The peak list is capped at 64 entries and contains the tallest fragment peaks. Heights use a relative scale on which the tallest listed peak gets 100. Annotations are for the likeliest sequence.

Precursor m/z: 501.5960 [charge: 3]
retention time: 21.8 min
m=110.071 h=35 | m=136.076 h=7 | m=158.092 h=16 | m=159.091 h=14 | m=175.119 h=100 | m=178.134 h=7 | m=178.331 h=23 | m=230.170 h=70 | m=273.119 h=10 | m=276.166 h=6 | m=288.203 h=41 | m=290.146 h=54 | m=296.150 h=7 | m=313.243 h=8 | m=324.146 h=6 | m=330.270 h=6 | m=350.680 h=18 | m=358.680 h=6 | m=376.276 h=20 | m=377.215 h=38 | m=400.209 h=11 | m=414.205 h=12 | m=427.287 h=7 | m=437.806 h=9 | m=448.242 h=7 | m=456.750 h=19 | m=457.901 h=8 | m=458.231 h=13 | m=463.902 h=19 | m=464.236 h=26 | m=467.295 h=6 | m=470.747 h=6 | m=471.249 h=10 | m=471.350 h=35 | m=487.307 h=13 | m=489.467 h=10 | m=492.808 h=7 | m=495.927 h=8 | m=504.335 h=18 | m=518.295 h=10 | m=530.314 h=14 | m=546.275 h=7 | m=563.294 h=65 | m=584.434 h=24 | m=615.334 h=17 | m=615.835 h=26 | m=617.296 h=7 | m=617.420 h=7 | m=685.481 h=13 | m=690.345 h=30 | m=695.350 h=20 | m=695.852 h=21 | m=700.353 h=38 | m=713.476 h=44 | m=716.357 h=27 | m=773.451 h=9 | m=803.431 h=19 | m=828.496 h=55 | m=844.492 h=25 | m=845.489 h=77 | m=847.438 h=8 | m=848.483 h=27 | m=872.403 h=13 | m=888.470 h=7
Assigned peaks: 175.119 is y1 +R, 276.166 is y2 +T, 377.215 is y3 +T, 563.294 is y4 +W, 700.353 is y5 +H, 350.680 is y5++, 872.403 is y7 +GD, 615.334 is y8++ +K[TMT6plex], 695.350 is y9++ +C[Carbamidomethyl], 463.902 is y9+++, 803.431 is b5, 470.747 is b6++ +H, 158.092 is y1-NH3, 495.927 is precursor-NH3+++, 530.314 is internal K[TMT6plex]GD, 690.345 is internal C[Carbamidomethyl]K[TMT6plex]GD, 110.071 is imm(H), 159.091 is imm(W), 230.170 is tag ion, 464.236 is y9+++ isotope, 695.852 is y9++ isotope
Possible sequences:
  IC[Carbamidomethyl]K[TMT6plex]GDHWTTR [99%]
Molecular formula: C62[13C]4H104N19[15N]O18S | Theoretical neutral mass: 1501.7663 Da | Precursor mass error: -0.1 ppm | Intensity explained: 44% | Cleavages seen: 8 of 9 | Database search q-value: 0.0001 | Organism: Homo sapiens | Observed mass: 1501.766 Da | Order taken from the database: G4-D5

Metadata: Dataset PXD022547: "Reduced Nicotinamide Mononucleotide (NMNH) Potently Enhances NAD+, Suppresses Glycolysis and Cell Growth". The sample derives from Homo sapiens. Digestion of the proteins employed trypsin. Acquisition: HCD on Orbitrap Fusion Lumos.